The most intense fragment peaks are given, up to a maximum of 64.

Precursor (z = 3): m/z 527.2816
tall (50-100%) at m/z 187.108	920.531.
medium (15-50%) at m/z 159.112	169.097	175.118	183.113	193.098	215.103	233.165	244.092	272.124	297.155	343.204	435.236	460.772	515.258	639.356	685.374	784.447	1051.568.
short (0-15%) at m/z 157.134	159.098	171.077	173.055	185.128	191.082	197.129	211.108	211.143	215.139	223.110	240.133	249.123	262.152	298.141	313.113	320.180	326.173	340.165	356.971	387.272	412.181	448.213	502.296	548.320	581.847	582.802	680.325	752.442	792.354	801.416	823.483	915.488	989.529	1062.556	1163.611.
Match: VDGASVMPAIHDVLR
Assignment confidence: high, 99%
Mods: none; Formula: C68H114N20O21S; Monoisotopic mass: 1578.8188 Da; Mass error: +2.6 ppm; Explained intensity: 48%; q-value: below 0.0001; From protein: Glucose-6-phosphate isomerase (pgi, Q1LM68); Protein's organism: Cupriavidus metallidurans; Observed mass: 1578.823 Da
Ions assigned: 175.118 is y1 +R, 387.272 is y3 +VL, 502.296 is y4 +D, 639.356 is y5 +H, 320.180 is y5²⁺, 752.442 is y6 +I, 823.483 is y7 +A, 920.531 is y8 +P, 460.772 is y8²⁺, 1051.568 is y9 +M, 215.103 is b2 +VD, 272.124 is b3 +G, 412.181 is b5-H2O, 187.108 is a2, 157.134 is internal AI-CO, 169.097 is internal PA, 173.055 is internal DG, 185.128 is internal AI, 244.092 is internal DGA

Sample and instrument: Material from Cupriavidus metallidurans CH34 was analysed. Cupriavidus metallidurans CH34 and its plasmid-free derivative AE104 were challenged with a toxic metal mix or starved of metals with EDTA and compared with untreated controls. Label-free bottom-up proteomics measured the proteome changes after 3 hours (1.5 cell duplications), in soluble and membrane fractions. Sample details: medium: Tris-buffered mineral salt medium with sodium gluconate. The peptides result from digestion with trypsin. Fragmentation: HCD; instrument: Orbitrap Exploris 480.